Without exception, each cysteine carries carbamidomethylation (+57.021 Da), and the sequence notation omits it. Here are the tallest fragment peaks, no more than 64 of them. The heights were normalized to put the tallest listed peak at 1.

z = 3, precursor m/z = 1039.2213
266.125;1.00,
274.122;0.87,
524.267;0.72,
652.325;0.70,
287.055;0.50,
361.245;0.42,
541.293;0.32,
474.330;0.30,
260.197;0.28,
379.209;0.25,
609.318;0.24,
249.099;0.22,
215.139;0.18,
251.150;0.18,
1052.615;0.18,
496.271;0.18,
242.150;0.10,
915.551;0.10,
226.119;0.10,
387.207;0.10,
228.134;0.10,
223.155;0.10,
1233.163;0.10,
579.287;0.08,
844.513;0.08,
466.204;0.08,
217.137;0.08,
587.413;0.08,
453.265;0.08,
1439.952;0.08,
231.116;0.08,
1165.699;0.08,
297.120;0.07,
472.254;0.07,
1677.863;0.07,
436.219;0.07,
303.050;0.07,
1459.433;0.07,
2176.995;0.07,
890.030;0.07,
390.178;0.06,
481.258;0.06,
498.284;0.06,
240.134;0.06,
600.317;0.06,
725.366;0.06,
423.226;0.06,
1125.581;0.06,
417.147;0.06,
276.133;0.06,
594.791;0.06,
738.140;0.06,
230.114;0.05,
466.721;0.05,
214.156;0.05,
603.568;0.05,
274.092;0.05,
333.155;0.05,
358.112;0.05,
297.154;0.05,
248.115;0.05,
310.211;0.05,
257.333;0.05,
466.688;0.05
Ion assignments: 260.197 is y2 | 361.245 is y3 | 474.330 is y4 | 587.413 is y5 | 844.513 is y7 | 915.551 is y8 | 1052.615 is y9 | 1165.699 is y10 | 274.122 is b2 | 387.207 is b3 | 524.267 is b4 | 652.325 is b5 | 496.271 is a4 | 214.156 is int. IQ-28 | 215.139 is int. LT | 223.155 is int. IH-28 | 226.119 is int. QP | 228.134 is int. LGG | 242.150 is int. IQ | 251.150 is int. IH | 266.125 is int. HQ | 276.133 is int. FQ | 333.155 is int. GFQ | 379.209 is int. IHQ | 390.178 is int. GGFQ | 466.204 is int. HAQE | 472.254 is int. PLGGF | 600.317 is int. PLGGFQ
Match: [Carbamyl]-VMIHQPLGGFQGQASDIQIHAQEILTIK
Match probability: 0.40
Lower-ranked matches: nothing close

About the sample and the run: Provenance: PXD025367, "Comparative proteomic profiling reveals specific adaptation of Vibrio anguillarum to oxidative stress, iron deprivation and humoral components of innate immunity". Species of origin: Vibrio anguillarum. The digesting enzyme was trypsin. Which instrument and fragmentation? Q Exactive and HCD.